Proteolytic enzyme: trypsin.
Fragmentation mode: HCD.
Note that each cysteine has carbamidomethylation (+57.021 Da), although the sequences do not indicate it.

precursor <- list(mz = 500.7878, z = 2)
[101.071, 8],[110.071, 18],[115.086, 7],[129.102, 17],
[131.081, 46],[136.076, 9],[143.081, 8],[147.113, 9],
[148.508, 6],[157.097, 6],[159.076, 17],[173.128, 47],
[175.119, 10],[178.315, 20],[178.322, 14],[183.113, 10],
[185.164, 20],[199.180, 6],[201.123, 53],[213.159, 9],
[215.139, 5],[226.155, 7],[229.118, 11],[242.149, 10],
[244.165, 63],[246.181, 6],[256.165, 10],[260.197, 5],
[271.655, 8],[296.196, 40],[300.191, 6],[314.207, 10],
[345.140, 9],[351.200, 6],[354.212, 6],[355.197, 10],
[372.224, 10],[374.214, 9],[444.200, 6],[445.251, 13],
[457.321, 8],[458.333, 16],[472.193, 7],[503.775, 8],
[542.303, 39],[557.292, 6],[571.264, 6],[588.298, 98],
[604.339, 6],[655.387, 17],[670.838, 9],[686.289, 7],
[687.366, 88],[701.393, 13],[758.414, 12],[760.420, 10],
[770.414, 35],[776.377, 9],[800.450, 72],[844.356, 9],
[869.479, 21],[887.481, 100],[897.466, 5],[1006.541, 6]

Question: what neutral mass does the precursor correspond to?
Computed: 999.561 Da. Method: (m/z − 1.00728) × 2.

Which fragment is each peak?
| m/z | ion |
|---|---|
| 101.071 | Q immonium |
| 129.102 | y1-18 |
| 147.113 | y1 |
| 173.128 | a2 |
| 183.113 | b2-18 |
| 185.164 | int LV-28 |
| 201.123 | b2 |
| 213.159 | int LV |
| 226.155 | y2-18 |
| 244.165 | y2 |
| 296.196 | b3-18 |
| 300.191 | int SLV |
| 314.207 | b3 |
| 345.140 | int SEQ |
| 354.212 | y3-18 |
| 355.197 | y3-17 |
| 372.224 | y3 |
| 588.298 | y5 |
| 687.366 | y6 |
| 800.450 | y7 |
| 869.479 | y8-18 |
| 887.481 | y8 |

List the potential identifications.
ISLVSEQPK [99%]
Likely interfering peptide: SAGYNHVDLPAAQR, 3+, precursor 500.25. Ions: b2 159.076, y1 175.119, y3 374.214, y4 445.251, y5 542.303, y6 655.387, y7 770.414, b8 844.356, y9 1006.541